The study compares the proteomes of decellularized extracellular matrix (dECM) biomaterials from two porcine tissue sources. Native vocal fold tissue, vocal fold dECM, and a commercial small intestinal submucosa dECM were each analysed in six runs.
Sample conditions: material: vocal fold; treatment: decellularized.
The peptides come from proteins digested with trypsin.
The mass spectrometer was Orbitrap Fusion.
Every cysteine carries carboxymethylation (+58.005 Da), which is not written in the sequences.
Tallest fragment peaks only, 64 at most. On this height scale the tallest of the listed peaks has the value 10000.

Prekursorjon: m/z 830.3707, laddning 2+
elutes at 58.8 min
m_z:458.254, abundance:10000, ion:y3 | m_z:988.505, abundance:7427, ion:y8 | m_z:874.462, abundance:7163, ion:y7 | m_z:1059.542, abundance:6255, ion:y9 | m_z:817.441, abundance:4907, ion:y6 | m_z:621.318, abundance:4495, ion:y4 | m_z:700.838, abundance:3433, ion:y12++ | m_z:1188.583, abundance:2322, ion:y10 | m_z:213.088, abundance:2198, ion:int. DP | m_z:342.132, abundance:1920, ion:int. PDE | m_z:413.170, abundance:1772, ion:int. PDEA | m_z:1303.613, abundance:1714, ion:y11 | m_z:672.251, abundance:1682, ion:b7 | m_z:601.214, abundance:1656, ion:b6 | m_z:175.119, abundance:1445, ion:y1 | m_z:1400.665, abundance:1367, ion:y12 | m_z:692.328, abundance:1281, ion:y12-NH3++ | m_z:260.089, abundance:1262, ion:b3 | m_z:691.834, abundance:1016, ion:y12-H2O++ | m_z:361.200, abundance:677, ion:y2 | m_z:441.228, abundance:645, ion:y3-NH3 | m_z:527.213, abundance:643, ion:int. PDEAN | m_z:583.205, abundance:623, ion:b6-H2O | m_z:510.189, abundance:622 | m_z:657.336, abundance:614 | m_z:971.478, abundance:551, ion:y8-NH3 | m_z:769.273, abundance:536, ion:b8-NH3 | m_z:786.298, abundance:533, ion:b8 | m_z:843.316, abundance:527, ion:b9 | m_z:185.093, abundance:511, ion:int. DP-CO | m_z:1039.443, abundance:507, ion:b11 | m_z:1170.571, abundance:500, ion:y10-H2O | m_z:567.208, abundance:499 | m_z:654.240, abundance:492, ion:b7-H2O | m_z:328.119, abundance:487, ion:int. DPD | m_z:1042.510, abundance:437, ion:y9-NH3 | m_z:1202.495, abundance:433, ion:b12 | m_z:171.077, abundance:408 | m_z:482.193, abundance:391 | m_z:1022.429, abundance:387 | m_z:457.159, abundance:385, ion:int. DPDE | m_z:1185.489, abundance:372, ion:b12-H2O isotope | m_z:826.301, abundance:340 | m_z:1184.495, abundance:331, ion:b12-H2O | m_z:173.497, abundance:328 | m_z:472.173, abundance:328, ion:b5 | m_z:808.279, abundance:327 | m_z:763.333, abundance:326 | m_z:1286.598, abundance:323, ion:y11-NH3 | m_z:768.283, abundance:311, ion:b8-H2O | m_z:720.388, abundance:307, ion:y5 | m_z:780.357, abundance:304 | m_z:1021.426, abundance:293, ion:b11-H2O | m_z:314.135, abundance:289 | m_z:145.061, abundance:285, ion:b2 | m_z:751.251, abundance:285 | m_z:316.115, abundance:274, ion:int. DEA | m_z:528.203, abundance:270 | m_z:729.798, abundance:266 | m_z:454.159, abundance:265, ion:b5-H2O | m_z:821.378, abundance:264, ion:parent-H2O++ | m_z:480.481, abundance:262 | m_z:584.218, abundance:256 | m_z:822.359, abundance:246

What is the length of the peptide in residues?
Number of residues: 15.

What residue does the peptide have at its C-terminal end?
The residue is arginine (R).

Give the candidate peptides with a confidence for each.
{"SGDPDEANGPVYPWR": 0.99}

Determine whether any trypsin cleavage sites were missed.
The peptide contains none.

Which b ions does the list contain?
b2, b3, b5, b6, b7, b8, b9, b11 and b12.

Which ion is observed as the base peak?
m/z 458.254 corresponds to y3, i.e. the last 3 residues (PWR), charge 1+.

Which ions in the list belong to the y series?
y1, y2, y3, y4, y5, y6, y7, y8, y9, y10, y11 and y12.